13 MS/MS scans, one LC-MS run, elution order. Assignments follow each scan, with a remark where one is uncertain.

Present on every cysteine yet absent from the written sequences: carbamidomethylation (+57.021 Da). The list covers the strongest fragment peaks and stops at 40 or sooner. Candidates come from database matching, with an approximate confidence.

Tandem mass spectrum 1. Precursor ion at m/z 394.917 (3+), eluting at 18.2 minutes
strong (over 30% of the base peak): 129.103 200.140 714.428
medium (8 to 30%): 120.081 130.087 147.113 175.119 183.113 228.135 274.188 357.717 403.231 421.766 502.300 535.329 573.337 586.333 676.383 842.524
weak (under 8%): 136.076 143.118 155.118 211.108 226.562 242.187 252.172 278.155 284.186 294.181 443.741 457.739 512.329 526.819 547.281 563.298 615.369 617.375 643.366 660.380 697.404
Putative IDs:
- LNIKPSQVRK [99%]
Modified residues: none; Calculated monoisotopic mass: 1181.7244 Da; Precursor neutral mass: 1181.729 Da
Marked peaks: y1-H2O (129.103), y6 (714.428), a2 (200.140), y1 (147.113), y6²⁺ (357.717), y7²⁺ (421.766), b2 (228.135), y7 (842.524), y1-NH3 (130.087), y9²⁺ (535.329), y5 (617.375), y6-NH3 (697.404), y9-NH3²⁺ (526.819), b2-NH3 (211.108), y4-H2O (512.329), internal-IK (242.187)

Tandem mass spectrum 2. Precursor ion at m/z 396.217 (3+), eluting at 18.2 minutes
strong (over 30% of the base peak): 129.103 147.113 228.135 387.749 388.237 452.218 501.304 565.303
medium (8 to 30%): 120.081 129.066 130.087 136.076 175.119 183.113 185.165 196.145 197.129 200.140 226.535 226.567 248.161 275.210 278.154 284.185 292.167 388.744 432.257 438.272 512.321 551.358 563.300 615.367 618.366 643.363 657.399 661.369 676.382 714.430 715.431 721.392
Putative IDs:
- GQHVFSVERK [80%]
- another sequence or form [20%]
Precursor neutral mass: 1185.629 Da
Marked peaks: y1-H2O (129.103), y9²⁺ (565.303), y1 (147.113), y1-NH3 (130.087), F immonium (120.081), y5 (618.366), y3 (432.257)

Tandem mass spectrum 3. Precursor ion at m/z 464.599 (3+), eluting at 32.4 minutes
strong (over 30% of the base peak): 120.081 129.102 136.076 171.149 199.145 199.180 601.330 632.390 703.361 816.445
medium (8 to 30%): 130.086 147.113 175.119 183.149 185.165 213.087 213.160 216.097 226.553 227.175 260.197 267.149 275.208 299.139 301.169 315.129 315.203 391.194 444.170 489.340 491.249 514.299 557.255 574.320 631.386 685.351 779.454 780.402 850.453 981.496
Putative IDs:
- VVVLMAQHAGAPAK [90%]
Modified residues: none; Calculated monoisotopic mass: 1390.7755 Da; Precursor neutral mass: 1390.775 Da
Marked peaks: a2 (171.149), y1-H2O (129.102), b2 (199.145), y1 (147.113), y1-NH3 (130.086), y10²⁺ (491.249), y9 (850.453), y10 (981.496), y3 (315.203), y6 (514.299)

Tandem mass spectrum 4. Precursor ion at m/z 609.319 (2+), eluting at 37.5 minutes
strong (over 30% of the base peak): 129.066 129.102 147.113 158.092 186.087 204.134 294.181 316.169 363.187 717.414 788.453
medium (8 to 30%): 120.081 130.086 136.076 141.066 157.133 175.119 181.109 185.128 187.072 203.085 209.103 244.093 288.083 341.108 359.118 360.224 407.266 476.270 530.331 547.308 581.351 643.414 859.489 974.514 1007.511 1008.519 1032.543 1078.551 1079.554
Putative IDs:
- NAGNAM[Oxidation]LGIGVGK [99%]
Modified residues: oxidation on M6; Calculated monoisotopic mass: 1216.6234 Da; Precursor neutral mass: 1216.623 Da
Marked peaks: y1-H2O (129.102), y1 (147.113), a2 (158.092), b2 (186.087), y2 (204.134), y4 (360.224), y1-NH3 (130.086), y6 (530.331), y11 (1032.543), y7 (643.414)
Likely co-fragmented peptide: AGDDAAGLAISEK [z=2] - b2 (129.066), b3 (244.093), b4 (359.118), y3 (363.187), y4 (476.270), y5 (547.308), y7 (717.414), y8 (788.453), y9 (859.489), y10 (974.514)

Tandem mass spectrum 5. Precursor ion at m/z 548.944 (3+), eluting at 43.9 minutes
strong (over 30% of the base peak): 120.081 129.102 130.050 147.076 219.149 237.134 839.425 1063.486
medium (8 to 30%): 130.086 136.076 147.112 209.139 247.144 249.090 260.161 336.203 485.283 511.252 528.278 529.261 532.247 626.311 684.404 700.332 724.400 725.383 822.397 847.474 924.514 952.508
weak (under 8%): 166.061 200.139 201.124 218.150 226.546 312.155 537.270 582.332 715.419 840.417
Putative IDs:
- FVVHVPEHYTSMAK [90%]
Modified residues: none; Calculated monoisotopic mass: 1643.8130 Da; Precursor neutral mass: 1643.810 Da
Marked peaks: F immonium (120.081), y1-H2O (129.102), a2 (219.149), y9 (1063.486), b2 (247.144), y1 (147.112), internal-VVH (336.203), Y immonium (136.076), y1-NH3 (130.086), y6 (700.332), y9²⁺ (532.247), y5 (537.270), y2 (218.150), y2-H2O (200.139), y2-NH3 (201.124)

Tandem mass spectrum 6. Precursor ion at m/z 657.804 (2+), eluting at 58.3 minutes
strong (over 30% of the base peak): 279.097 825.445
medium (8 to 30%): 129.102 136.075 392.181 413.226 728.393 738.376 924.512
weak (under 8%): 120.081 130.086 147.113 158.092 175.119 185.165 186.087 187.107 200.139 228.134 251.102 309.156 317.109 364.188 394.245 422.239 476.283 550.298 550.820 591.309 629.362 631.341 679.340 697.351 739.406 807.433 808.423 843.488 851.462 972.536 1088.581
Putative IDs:
- SNDM[Oxidation]LFDTSIR [90%]
Modified residues: oxidation on M4; Calculated monoisotopic mass: 1313.5922 Da; Precursor neutral mass: 1313.593 Da
Marked peaks: y6 (738.376), y7 (851.462), y5 (591.309), y4 (476.283), y1 (175.119), b3 (317.109), y1-NH3 (158.092), F immonium (120.081)
Likely co-fragmented peptide: YDIVPPNIQEK [z=2] - y1 (147.113), b2 (279.097), b3 (392.181), y5 (631.341), y6 (728.393), y7 (825.445), y8 (924.512)

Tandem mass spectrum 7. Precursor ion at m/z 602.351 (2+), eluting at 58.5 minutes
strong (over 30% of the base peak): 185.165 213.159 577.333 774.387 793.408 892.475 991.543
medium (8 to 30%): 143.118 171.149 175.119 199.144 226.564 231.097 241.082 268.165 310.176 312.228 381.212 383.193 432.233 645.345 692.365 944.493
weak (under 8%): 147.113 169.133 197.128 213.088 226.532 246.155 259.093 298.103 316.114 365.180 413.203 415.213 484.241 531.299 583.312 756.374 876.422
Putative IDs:
- VIVVTDPVAYK [99%]
Modified residues: none; Calculated monoisotopic mass: 1202.6911 Da; Precursor neutral mass: 1202.687 Da
Marked peaks: a2 (185.165), b2 (213.159), y5 (577.333), y9 (991.543), y7 (793.408), y8 (892.475), b3 (312.228), internal-VV-CO (171.149), y3 (381.212), internal-DPVA (383.193), internal-VV (199.144), internal-PVA (268.165), y2 (310.176), y6 (692.365), internal-DP (213.088), y1 (147.113), internal-VTDP (413.203), internal-PV-CO (169.133), internal-PV (197.128)
Likely co-fragmented peptide: EEGIENVWAR [z=2] - y1 (175.119), y2 (246.155), b2 (259.093), b3 (316.114), y3 (432.233), y4 (531.299), y5 (645.345), y6 (774.387), y8 (944.493)

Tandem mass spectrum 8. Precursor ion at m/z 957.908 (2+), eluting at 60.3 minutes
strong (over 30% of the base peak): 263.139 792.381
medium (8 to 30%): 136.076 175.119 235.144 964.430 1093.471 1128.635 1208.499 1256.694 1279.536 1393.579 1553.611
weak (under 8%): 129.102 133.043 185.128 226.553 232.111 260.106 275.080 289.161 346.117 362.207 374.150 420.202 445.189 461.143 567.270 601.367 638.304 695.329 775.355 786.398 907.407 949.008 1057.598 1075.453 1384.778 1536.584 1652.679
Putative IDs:
- YVVCNADEGDPGAFMNR [99%]
Modified residues: only the fixed ones; Calculated monoisotopic mass: 1913.8036 Da; Precursor neutral mass: 1913.801 Da
Marked peaks: y7 (792.381), b2 (263.139), a2 (235.144), y11 (1208.499), Y immonium (136.076), y9 (964.430), y13 (1393.579), y14 (1553.611), y10 (1093.471), y12 (1279.536), y1 (175.119), y4 (567.270), internal-VC (260.106), internal-CN (275.080), b3 (362.207), internal-CNA (346.117), y3 (420.202), y7-NH3 (775.355), y2 (289.161), y15 (1652.679), y8 (907.407), C(cam) immonium (133.043), internal-CNAD (461.143), internal-VCN (374.150), y5 (638.304), y6 (695.329), internal-VCNA (445.189), y10-H2O (1075.453), y14-NH3 (1536.584), internal-VC-CO (232.111)
Likely co-fragmented peptide: LAEESKQATQNIAEILR [z=2] - b2 (185.128), y5 (601.367), b7 (786.398), y9 (1057.598), y10 (1128.635), y11 (1256.694)

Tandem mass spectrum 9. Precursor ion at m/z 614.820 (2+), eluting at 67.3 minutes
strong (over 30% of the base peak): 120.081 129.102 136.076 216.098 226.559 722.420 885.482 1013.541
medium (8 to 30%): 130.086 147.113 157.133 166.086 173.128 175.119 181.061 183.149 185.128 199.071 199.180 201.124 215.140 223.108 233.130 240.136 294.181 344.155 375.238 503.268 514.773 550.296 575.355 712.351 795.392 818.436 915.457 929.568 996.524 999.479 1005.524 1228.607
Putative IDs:
- SQQYFSILSR [99%]
Modified residues: none; Calculated monoisotopic mass: 1227.6248 Da; Precursor neutral mass: 1227.625 Da
Marked peaks: F immonium (120.081), y8 (1013.541), Y immonium (136.076), y7 (885.482), b2 (216.098), y6 (722.420), y1 (175.119), y5 (575.355), b3 (344.155), y3 (375.238), y8-NH3 (996.524), internal-SI (201.124), internal-SI-CO (173.128), b2-NH3 (199.071)

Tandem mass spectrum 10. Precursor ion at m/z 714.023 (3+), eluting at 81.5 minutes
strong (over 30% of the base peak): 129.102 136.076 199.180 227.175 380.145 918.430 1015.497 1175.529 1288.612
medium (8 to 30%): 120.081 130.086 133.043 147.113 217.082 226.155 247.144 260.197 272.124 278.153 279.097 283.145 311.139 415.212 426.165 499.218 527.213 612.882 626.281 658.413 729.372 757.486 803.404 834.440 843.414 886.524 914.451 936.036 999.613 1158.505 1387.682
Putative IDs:
- LLTDYFVICTANSNIHMK [99%]
Modified residues: only the fixed ones; Calculated monoisotopic mass: 2139.0493 Da; Precursor neutral mass: 2139.047 Da
Marked peaks: a2 (199.180), y10 (1175.529), y11 (1288.612), y1-H2O (129.102), Y immonium (136.076), b2 (227.175), internal-TDY (380.145), y9 (1015.497), y7 (843.414), y3 (415.212), y8 (914.451), F immonium (120.081), y1 (147.113), C(cam) immonium (133.043), internal-TDYF (527.213), y12 (1387.682), internal-YF (311.139), y6 (729.372), b7-H2O (834.440), internal-DYF (426.165), y1-NH3 (130.086), internal-TD (217.082), y10-NH3 (1158.505), internal-FV (247.144), y2 (278.153), internal-YF-CO (283.145), internal-DY (279.097)
Likely co-fragmented peptide: DGVFLDRDPKLEVGELVLK [z=3] - y2 (260.197), b3 (272.124), y6 (658.413), y7 (757.486), b7 (803.404), y8 (886.524), b8 (918.430), y9 (999.613)

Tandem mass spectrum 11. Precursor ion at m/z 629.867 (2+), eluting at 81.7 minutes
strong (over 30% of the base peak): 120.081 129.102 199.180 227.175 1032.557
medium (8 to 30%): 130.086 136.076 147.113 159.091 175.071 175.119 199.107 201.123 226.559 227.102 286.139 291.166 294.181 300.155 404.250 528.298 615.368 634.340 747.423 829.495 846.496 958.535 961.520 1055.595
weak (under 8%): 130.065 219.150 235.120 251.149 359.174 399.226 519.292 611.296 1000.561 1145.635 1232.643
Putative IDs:
- IIADVITELSGK [99%]
Modified residues: none; Calculated monoisotopic mass: 1257.7180 Da; Precursor neutral mass: 1257.719 Da
Marked peaks: a2 (199.180), y10 (1032.557), y1-H2O (129.102), b2 (227.175), y7 (747.423), y1 (147.113), y6 (634.340), y9 (961.520), y4 (404.250), y3 (291.166), internal-ADV (286.139), y8 (846.496), b10 (1055.595), internal-LS (201.123), y1-NH3 (130.086), internal-IAD (300.155), internal-IADV (399.226), y11 (1145.635)

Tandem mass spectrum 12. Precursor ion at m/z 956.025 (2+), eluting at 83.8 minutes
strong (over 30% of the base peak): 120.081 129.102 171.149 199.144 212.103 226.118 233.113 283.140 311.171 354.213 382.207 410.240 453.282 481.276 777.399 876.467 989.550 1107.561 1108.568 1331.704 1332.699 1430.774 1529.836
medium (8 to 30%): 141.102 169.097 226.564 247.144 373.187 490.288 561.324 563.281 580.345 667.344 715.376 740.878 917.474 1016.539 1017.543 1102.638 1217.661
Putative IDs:
- APNVVVNDIIVSEATIEK [99%]
Modified residues: none; Calculated monoisotopic mass: 1910.0361 Da; Precursor neutral mass: 1910.035 Da
Marked peaks: b4 (382.207), y13 (1430.774), a4 (354.213), y12 13C (1332.699), y12 (1331.704), internal-PNV (311.171), y1-H2O (129.102), b3 (283.140), b5 (481.276), internal-VV (199.144), y14 (1529.836), internal-PN (212.103), internal-VV-CO (171.149), y7 (777.399), y9 (989.550), a5 (453.282), y8 (876.467), internal-PNVV (410.240), b2 (169.097), a2 (141.102), b6 (580.345), y10 (1102.638), y5 (561.324), y11 (1217.661), y4 (490.288)

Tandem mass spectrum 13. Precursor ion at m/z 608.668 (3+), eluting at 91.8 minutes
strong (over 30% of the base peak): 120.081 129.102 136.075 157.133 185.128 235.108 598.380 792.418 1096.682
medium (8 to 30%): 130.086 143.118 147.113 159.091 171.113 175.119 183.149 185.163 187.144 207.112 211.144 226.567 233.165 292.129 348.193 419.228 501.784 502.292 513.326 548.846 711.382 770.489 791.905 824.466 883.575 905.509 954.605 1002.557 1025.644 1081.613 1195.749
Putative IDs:
- LKSDADIEKLFEIFR [90%]
Modified residues: none; Calculated monoisotopic mass: 1822.9829 Da; Precursor neutral mass: 1822.982 Da
Marked peaks: F immonium (120.081), y5 (711.382), y6 (824.466), y13²⁺ (791.905), y8 (1081.613), y1 (175.119)

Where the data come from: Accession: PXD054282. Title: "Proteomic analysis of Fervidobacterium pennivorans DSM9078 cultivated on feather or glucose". The sample was taken from Fervidobacterium pennivorans DSM 9078. The study asks which enzymes the thermophilic anaerobe Fervidobacterium pennivorans DSM 9078 uses to degrade chicken feather keratin. Cells were grown with feather or glucose as the sole carbon source, and both the cellular proteome and the exoproteome were analysed by label-free shotgun proteomics. Experimental condition: strain: DSM 9078; genome: CP003260. The digestion used trypsin. The data come from Orbitrap Exploris 480.